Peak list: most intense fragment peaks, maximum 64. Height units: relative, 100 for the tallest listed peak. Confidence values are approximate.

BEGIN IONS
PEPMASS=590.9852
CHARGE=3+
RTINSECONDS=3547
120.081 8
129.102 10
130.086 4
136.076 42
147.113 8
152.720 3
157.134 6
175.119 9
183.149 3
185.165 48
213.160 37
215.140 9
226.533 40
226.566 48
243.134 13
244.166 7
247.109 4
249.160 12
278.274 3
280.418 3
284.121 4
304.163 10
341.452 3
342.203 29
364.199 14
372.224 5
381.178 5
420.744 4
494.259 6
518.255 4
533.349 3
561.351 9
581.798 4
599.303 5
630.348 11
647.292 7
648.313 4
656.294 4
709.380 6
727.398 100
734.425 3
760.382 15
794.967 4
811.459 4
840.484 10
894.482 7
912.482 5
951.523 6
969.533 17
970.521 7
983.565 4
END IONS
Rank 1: RPPPLYSTVLEVDER, very strong, 99%
Mods: none | Calculated mass: 1769.9312 Da | Error: +1.5 ppm | Share of listed intensity explained: 17% | Cleavages seen: 8 of 14 | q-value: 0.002 | Neutral mass: 1769.934 Da | Stretches of unproven order: R1-L5, Y6-S7, V12-D13
Peak assignments: 136.08 -> Imm-Y, 760.38 -> y6+, 304.16 -> y2+, 561.35 -> b5+, 175.12 -> y1+, 894.48 -> b8-H2O+, 647.29 -> y5+, 912.48 -> b8+, 811.46 -> b7+, 518.26 -> y4+
Probable second peptide in the scan: VLELPPADLSK (2+), giving 147.11 -> y1+, 213.16 -> b2+, 342.20 -> b3+, 630.35 -> y6+, 727.40 -> y7+, 840.48 -> y8+

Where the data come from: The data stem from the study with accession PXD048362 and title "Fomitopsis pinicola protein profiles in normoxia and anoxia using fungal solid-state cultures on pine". Species sampled: Fomitopsis pinicola. Enzyme used for proteolysis: trypsin. Instrument used: Orbitrap Exploris 480.